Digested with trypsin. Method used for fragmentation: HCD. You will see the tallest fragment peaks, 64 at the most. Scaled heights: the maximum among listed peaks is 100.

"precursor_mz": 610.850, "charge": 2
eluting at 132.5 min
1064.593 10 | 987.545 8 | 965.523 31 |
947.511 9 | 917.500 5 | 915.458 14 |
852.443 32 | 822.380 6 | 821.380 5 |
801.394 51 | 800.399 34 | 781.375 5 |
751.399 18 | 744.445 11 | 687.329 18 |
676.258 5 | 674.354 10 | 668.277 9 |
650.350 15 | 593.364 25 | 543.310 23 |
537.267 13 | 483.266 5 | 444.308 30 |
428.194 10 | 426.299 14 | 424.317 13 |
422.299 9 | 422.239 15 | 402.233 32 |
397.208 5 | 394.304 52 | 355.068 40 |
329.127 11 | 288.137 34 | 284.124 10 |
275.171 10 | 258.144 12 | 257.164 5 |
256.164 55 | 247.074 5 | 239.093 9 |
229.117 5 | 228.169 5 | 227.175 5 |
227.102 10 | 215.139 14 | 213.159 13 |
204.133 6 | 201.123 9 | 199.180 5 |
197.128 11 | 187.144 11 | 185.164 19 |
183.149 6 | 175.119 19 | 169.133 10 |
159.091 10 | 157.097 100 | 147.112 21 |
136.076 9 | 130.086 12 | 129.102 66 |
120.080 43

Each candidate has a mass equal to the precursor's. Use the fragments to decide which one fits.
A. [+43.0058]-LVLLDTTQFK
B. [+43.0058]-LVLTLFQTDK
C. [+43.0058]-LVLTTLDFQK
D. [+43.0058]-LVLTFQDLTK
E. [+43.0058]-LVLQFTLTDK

C.

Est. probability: 90%
Ions assigned: 120.080 -> imm F, 129.102 -> a1, 130.086 -> y1-NH3, 147.112 -> y1, 157.097 -> b1, 185.164 -> int(VL-CO), 187.144 -> int(LT-CO), 197.128 -> int(LT-H2O), 201.123 -> int(LD-CO), 213.159 -> int(VL), 215.139 -> int(LT), 228.169 -> a2, 229.117 -> int(LD), 256.164 -> b2, 258.144 -> y2-NH3, 275.171 -> y2, 422.239 -> y3, 483.266 -> y8++, 537.267 -> y4, 650.350 -> y5, 751.399 -> y6, 852.443 -> y7, 947.511 -> y8-H2O, 965.523 -> y8, 1064.593 -> y9